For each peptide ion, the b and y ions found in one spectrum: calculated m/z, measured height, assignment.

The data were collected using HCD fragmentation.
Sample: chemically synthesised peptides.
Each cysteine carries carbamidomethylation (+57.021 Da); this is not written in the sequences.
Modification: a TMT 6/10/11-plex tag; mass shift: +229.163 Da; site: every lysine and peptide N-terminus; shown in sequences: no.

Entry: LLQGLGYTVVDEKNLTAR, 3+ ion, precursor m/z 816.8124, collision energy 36
	175.119 / 360 [y1]
	246.156 / 80 [y2]
	343.254 / 640 [b1]
	347.204 / 70 [y3]
	456.338 / 420 [b2]
	460.288 / 60 [y4]
	466.298 / 240 [y6^2]
	530.819 / 1000 [y7^2]
	574.331 / 90 [y5]
	584.397 / 340 [b3]
	588.333 / 100 [y8^2]
	637.867 / 110 [y9^2]
	641.418 / 310 [b4]
	687.401 / 90 [y10^2]
	737.925 / 110 [y11^2]
	754.502 / 330 [b5]
	811.524 / 490 [b6]
	819.457 / 70 [y12^2]
	847.967 / 200 [y13^2]
	904.509 / 120 [y14^2]
	931.589 / 80 [y6]
	933.020 / 320 [y15^2]
	938.053 / 50 [b13^2]
	974.587 / 180 [b7]
	995.075 / 100 [b14^2]
	997.049 / 250 [y16^2]
	1051.617 / 60 [b15^2]
	1053.591 / 360 [y17^2]
	1060.631 / 200 [y7]
	1075.635 / 170 [b8]
	1102.141 / 70 [b16^2]
	1137.659 / 220 [b17^2]
	1174.703 / 80 [b9]
	1175.658 / 260 [y8]
	1273.772 / 60 [b10]
	1274.727 / 220 [y9]
	1373.795 / 90 [y10]
	1388.799 / 190 [b11]
	1474.843 / 100 [y11]
	1517.841 / 30 [b12]
	1637.906 / 30 [y12]
	1694.927 / 70 [y13]
	1808.011 / 10 [y14]
	1865.033 / 40 [y15]

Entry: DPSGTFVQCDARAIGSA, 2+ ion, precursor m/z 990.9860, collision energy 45
	177.087 / 40 [y2]
	234.108 / 30 [y3]
	345.197 / 1000 [b1]
	442.250 / 40 [b2]
	529.282 / 60 [b3]
	574.331 / 230 [y6]
	586.303 / 90 [b4]
	645.368 / 390 [y7]
	687.351 / 190 [b5]
	760.395 / 20 [y8]
	834.419 / 140 [b6]
	920.425 / 20 [y9]
	933.488 / 50 [b7]
	1048.484 / 10 [y10]
	1061.547 / 10 [b8]
	1147.552 / 10 [y11]
	1294.621 / 10 [y12]
	1636.775 / 20 [y16]

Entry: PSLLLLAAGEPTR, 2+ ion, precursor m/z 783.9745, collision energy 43
	175.119 / 530 [y1]
	276.167 / 30 [y2]
	327.223 / 30 [b1]
	373.219 / 1000 [y3]
	414.255 / 560 [b2]
	502.262 / 40 [y4]
	527.339 / 590 [b3]
	559.283 / 90 [y5]
	630.321 / 100 [y6]
	640.423 / 720 [b4]
	701.358 / 150 [y7]
	753.507 / 590 [b5]
	814.442 / 160 [y8]
	866.591 / 240 [b6]
	927.526 / 150 [y9]
	937.628 / 120 [b7]
	1008.665 / 50 [b8]
	1040.610 / 130 [y10]
	1065.687 / 40 [b9]
	1153.694 / 50 [y11]
	1194.729 / 30 [b10]
	1240.726 / 70 [y12]
	1392.830 / 60 [b12]

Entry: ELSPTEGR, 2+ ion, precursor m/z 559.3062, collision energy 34
	175.119 / 230 [y1]
	232.140 / 1000 [y2]
	359.213 / 300 [b1]
	361.183 / 20 [y3]
	472.297 / 180 [b2]
	646.315 / 160 [y6]
	757.429 / 150 [b5]
	759.400 / 220 [y7]
	886.472 / 490 [b6]
	943.493 / 110 [b7]

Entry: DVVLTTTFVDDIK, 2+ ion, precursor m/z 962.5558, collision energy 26
	345.197 / 300 [b1]
	376.276 / 430 [y1]
	444.266 / 430 [b2]
	489.360 / 1000 [y2]
	543.334 / 690 [b3]
	604.387 / 550 [y3]
	656.418 / 590 [b4]
	719.414 / 220 [y4]
	757.466 / 340 [b5]
	818.482 / 200 [y5]
	858.513 / 170 [b6]
	959.561 / 130 [b7]
	965.551 / 190 [y6]
	1066.598 / 210 [y7]
	1106.630 / 80 [b8]
	1167.646 / 250 [y8]
	1205.698 / 120 [b9]
	1268.694 / 330 [y9]
	1320.725 / 220 [b10]
	1381.778 / 280 [y10]
	1435.752 / 360 [b11]
	1480.846 / 150 [y11]
	1548.836 / 100 [b12]
	1579.914 / 70 [y12]

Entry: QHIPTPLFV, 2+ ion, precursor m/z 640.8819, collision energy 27
	265.155 / 180 [y2]
	403.740 / 190 [b5^2]
	452.266 / 60 [b6^2]
	475.292 / 340 [y4]
	508.808 / 1000 [b7^2]
	582.342 / 630 [b8^2]
	608.372 / 680 [b3]
	673.392 / 190 [y6]
	705.424 / 30 [b4]
	806.472 / 390 [b5]
	1016.609 / 110 [b7]

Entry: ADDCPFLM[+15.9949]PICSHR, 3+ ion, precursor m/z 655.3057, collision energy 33
	175.119 / 260 [y1]
	301.207 / 30 [b1]
	312.178 / 40 [y2]
	385.192 / 180 [y6^2]
	399.210 / 60 [y3]
	416.234 / 60 [b2]
	458.710 / 50 [y7^2]
	515.252 / 20 [y8^2]
	531.261 / 230 [b3]
	559.241 / 190 [y4]
	672.325 / 80 [y5]
	691.292 / 1000 [b4]
	769.377 / 990 [y6]
	788.345 / 40 [b5]
	916.413 / 180 [y7]
	935.413 / 410 [b6]
	1029.497 / 60 [y8]
	1048.497 / 110 [b7]
	1195.532 / 30 [b8]

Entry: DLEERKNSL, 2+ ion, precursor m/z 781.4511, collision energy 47
	345.197 / 1000 [b1]
	423.772 / 50 [y5^2]
	458.281 / 300 [b2]
	488.293 / 60 [y6^2]
	552.814 / 120 [y7^2]
	587.324 / 470 [b3]
	609.356 / 90 [y8^2]
	672.388 / 60 [b7^2]
	690.435 / 180 [y4]
	715.904 / 40 [b8^2]
	716.366 / 320 [b4]
	846.536 / 80 [y5]
	872.468 / 160 [b5]
	975.578 / 130 [y6]
	1104.621 / 120 [y7]
	1217.705 / 160 [y8]

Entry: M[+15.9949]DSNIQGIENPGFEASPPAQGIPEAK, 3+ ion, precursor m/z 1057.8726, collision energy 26
	447.313 / 20 [y2]
	570.335 / 10 [y9^2]
	618.861 / 1000 [y10^2]
	662.377 / 90 [y11^2]
	673.408 / 360 [y4]
	697.896 / 10 [y12^2]
	786.492 / 20 [y5]
	806.392 / 60 [b5]
	843.514 / 110 [y6]
	912.988 / 140 [y16^2]
	934.450 / 90 [b6]
	970.010 / 20 [y17^2]
	971.572 / 20 [y7]
	991.472 / 20 [b7]
	1042.609 / 10 [y8]
	1104.556 / 110 [b8]
	1139.662 / 70 [y9]
	1233.598 / 110 [b9]
	1236.715 / 400 [y10]
	1323.747 / 70 [y11]
	1347.641 / 310 [b10]
	1394.784 / 30 [y12]
	1523.827 / 10 [y13]
	1648.784 / 10 [b13]
	1777.826 / 10 [b14]
	1848.864 / 30 [b15]
	1935.896 / 120 [b16]